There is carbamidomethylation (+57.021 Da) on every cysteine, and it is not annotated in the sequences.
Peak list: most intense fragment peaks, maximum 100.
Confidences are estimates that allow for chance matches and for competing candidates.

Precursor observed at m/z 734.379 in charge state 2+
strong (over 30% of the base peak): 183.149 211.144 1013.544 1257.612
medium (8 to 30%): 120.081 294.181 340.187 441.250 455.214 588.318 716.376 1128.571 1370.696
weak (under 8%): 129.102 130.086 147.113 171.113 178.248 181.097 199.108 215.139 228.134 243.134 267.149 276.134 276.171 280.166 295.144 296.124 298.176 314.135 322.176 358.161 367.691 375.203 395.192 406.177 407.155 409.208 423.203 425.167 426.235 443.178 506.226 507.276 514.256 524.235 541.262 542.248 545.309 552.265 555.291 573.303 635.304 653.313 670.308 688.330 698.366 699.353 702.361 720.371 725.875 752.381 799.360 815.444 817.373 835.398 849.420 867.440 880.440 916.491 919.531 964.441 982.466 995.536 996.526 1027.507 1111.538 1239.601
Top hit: PIEDPTVQFFFK
Posterior probability: 0.99
Molecular formula: C72H102N14O19
Calculated monoisotopic mass: 1466.7446 Da
Intensity explained: 90%
Bonds covered: 11 of 11
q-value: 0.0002
Stretches of unproven order: none
Fragment annotation: [(120.081, "imm. F"), (129.102, "y1-H2O"), (130.086, "y1-NH3"), (147.113, "y1"), (171.113, "internal PT-CO"), (181.097, "internal PT-H2O"), (183.149, "a2"), (199.108, "internal PT"), (211.144, "b2"), (215.139, "internal IE-CO"), (228.134, "internal VQ"), (243.134, "internal IE"), (267.149, "internal FF-CO"), (276.134, "internal QF"), (276.171, "y2-H2O"), (280.166, "internal PTV-H2O"), (294.181, "y2"), (295.144, "internal FF"), (296.124, "internal DPT-H2O"), (298.176, "internal PTV"), (314.135, "internal DPT"), (322.176, "b3-H2O"), (340.187, "b3"), (358.161, "internal IED"), (375.203, "internal VQF"), (423.203, "internal QFF"), (426.235, "internal PTVQ"), (441.250, "y3"), (443.178, "internal EDPT"), (455.214, "b4"), (507.276, "y8 2+"), (552.265, "b5"), (573.303, "internal PTVQF"), (588.318, "y4"), (635.304, "b6-H2O"), (653.313, "b6"), (699.353, "y5-NH3"), (716.376, "y5"), (720.371, "internal PTVQFF"), (752.381, "b7"), (815.444, "y6"), (880.440, "b8"), (916.491, "y7"), (995.536, "y8-H2O"), (996.526, "y8-NH3"), (1013.544, "y8"), (1027.507, "b9"), (1111.538, "y9-NH3"), (1128.571, "y9"), (1239.601, "y10-H2O"), (1257.612, "y10"), (1370.696, "y11")]

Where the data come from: This sample is of Prevotella intermedia ATCC 25611 = DSM 20706 origin. Sample details: strain: ATCC 25611. Cleavage enzyme: trypsin. Instrument used: Orbitrap Fusion Lumos.